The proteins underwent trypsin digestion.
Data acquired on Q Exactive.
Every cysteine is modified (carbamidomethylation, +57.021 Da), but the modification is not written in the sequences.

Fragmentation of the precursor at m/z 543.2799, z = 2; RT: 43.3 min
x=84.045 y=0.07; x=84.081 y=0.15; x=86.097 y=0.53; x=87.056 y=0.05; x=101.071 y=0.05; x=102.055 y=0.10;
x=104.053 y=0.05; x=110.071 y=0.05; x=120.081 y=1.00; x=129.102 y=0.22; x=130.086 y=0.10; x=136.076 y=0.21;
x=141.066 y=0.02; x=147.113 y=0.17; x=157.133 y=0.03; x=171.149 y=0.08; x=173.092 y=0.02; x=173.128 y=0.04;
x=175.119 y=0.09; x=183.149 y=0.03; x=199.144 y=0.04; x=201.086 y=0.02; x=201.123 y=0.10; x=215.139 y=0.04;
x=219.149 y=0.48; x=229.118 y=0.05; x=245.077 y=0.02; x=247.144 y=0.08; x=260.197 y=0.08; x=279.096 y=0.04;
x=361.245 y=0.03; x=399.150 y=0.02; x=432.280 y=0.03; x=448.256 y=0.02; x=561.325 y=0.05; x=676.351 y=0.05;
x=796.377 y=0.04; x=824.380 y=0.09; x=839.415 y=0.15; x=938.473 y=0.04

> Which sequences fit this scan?
FVYDEATLK, probability 0.99

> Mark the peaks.
120.081 [imm(F)] | 86.097 [imm(L/I)] | 219.149 [a2] | 129.102 [y1-H2O] | 136.076 [imm(Y)] | 147.113 [y1] | 84.081 [imm(K-NH3)] | 839.415 [y7] | 130.086 [y1-NH3] | 102.055 [imm(E)] | 247.144 [b2] | 260.197 [y2] | 84.045 [imm(E-H2O)] | 676.351 [y6] | 561.325 [y5] | 279.096 [int YD] | 215.139 [int TL] | 361.245 [y3] | 432.280 [y4] | 173.092 [int AT] | 201.086 [int EA] | 245.077 [int DE]

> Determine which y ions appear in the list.
y1, y2, y3, y4, y5, y6 and y7.

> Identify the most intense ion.
m/z 120.081 is labelled imm(F), which refers to the immonium ion of phenylalanine.

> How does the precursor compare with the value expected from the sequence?
That is an error of +1.1 ppm, since the calculated m/z is 543.2793.